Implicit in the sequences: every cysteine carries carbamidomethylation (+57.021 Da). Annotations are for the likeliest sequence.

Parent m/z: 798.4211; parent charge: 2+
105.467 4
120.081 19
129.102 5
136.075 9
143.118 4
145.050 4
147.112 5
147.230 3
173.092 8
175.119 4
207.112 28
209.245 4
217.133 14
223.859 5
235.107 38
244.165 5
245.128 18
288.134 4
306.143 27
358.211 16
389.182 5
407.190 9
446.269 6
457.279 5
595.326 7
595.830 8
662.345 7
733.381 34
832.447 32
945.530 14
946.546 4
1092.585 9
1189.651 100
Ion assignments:
175.119: y1 +R
446.269: y4 +IAS
662.345: y6 +TD
733.381: y7 +A
832.447: y8 +V
945.530: y9 +L
1189.651: y11 +PF
595.326: y11²⁺
235.107: b2 +SF
306.143: b3 +A
407.190: b4 +T
288.134: b3-H2O
389.182: b4-H2O
207.112: a2
173.092: int(AT)
217.133: int(PF-CO)
245.128: int(PF)
358.211: int(PFL)
457.279: int(PFLV)
120.081: F immonium
595.830: y11²⁺ 13C
Proposed peptide: SFATPFLVATDIASR
Match confidence: high, 99%
Molecular formula: C73H114N18O22
Precursor mass error: -4.9 ppm
Intensity explained: 87%
Backbone bonds with an ion: 9 of 14
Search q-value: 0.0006
Protein match: Probable ATP-dependent RNA helicase ddx3 (ddx3, Q54QS3)
Location: 552-566

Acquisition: Species in the dataset: Dictyostelium discoideum and Salmonella enterica subsp. enterica serovar Typhimurium str. 14028S. Sample details: fraction: gel slice 4. The enzyme used for digestion was trypsin. Spectra were acquired by HCD fragmentation; the instrument was Q Exactive.